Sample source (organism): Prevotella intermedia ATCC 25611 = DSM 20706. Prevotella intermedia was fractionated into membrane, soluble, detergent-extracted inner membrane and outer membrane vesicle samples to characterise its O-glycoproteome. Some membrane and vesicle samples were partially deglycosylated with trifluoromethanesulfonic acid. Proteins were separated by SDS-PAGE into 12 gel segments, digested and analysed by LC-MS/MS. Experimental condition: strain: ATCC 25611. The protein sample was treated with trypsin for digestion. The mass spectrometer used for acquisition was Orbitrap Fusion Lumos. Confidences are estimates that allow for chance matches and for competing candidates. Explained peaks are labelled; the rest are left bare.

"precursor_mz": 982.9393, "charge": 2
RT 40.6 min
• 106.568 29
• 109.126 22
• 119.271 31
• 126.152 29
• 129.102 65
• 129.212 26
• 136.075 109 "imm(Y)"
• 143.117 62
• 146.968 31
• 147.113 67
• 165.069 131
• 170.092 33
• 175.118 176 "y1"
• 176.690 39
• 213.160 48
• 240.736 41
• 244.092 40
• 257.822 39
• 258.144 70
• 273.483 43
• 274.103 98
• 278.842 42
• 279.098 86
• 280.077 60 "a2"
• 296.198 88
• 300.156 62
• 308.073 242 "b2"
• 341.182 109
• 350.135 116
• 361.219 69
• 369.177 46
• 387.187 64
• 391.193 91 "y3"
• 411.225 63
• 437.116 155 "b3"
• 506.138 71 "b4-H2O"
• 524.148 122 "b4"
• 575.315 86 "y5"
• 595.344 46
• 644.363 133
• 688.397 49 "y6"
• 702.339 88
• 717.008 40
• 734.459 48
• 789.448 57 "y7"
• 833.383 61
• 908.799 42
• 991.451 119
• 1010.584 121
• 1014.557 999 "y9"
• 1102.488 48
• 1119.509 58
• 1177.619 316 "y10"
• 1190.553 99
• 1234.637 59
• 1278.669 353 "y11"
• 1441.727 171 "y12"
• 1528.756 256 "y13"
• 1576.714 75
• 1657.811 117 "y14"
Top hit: M(ox)C(cam)ESYTYPQTLALTDR
Certainty: firm, 99%
Molecular formula: C83H129N21O30S2
Bonds covered: 11 of 15
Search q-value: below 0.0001
Neutral mass: 1963.864 Da